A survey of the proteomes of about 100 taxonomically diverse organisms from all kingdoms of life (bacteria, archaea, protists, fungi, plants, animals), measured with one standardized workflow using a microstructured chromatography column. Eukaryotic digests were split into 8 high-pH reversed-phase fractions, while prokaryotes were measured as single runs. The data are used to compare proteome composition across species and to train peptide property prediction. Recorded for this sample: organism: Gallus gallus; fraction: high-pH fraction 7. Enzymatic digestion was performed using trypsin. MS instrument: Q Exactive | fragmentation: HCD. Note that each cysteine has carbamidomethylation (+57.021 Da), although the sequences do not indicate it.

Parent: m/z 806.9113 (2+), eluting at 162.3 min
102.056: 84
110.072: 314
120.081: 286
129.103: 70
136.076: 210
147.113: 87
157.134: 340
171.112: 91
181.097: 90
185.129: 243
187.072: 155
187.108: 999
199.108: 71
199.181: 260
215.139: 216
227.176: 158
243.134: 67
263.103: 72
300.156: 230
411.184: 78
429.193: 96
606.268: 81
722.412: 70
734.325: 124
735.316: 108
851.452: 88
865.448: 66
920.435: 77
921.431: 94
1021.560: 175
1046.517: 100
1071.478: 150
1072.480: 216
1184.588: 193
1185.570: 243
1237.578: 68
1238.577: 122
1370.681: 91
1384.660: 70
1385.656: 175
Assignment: ELGEYGLEAYLEVK
Certainty: secure, 99%
Also possible: n/a
Modified residues: none | Molecular formula: C74H113N15O25 | Mass error: +3.0 ppm | Backbone bonds with an ion: 8 of 13 | From protein: aldehyde dehydrogenase (NAD(+)) (ALDH2, A0A8V1ABW8) | Residues: 561-574 | Precursor neutral mass: 1611.808 Da | Stretches of unproven order: E1-L2, G6-L7, A9-L11, E12-V13
Identified fragments: 300.156 -> b3, 215.139 -> a2, 136.076 -> immonium Y, 1021.560 -> y9, 1238.577 -> b11, 429.193 -> b4, 1370.681 -> y12, 851.452 -> y7, 147.113 -> y1, 102.056 -> a1, 411.184 -> b4-H2O, 722.412 -> y6, 129.103 -> y1-H2O, 243.134 -> b2